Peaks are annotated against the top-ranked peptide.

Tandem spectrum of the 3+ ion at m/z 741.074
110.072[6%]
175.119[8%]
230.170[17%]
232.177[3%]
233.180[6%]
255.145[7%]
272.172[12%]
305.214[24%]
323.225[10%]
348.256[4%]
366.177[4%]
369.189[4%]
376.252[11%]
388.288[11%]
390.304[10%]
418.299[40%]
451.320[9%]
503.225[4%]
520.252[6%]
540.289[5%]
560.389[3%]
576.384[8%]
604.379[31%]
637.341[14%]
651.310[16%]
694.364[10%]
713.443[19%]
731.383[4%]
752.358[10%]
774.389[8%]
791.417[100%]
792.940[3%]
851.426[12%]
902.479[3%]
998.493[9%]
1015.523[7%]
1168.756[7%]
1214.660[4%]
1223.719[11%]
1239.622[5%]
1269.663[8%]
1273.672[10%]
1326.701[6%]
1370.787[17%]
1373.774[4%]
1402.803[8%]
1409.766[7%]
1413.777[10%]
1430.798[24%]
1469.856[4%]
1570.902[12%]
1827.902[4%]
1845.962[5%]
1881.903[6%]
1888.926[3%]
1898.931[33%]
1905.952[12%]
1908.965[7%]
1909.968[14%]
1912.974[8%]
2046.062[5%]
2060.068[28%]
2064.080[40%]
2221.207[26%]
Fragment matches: y1 at 175.12, y2 at 272.17, y5 at 540.29, y6 at 637.34, y7 at 694.36, y8 at 791.42, y9 at 1223.72, y10 at 1370.79, y11 at 1469.86, y12 at 1570.90, y14 at 1845.96, b1 at 376.25, b3 at 651.31, b4 at 752.36, b5 at 851.43, b6 at 998.49, b7 at 1430.80, b9²⁺ at 792.94, y2-NH3 at 255.15, y3-NH3 at 369.19, y8-NH3 at 774.39, b7-NH3 at 1413.78, a1 at 348.26, a7 at 1402.80, parent at 2221.21, PPGN internal at 366.18, PGPPGN internal at 520.25, whole tag at 305.21
Likeliest peptide: (+304.21)-AC(+57.02)DTVFK(+304.21)PGPPGNPR (99%)
Mods: a TMTpro tag on the N-terminus, carbamidomethylation on C2 and a TMTpro tag on K7; Matched intensity: 49%; Cleavages seen: 11 of 14; Protein match: Titin (TTN, Q8WZ42); Residues the ladder does not order: C2-D3, P11-N13

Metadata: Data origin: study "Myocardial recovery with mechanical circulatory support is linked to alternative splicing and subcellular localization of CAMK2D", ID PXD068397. Origin (species): Homo sapiens. Digestion protease: trypsin. The peptides were measured on Q Exactive HF-X. Peaks come from MaxQuant's processed lists, in which most multiply charged fragments are given as 1+.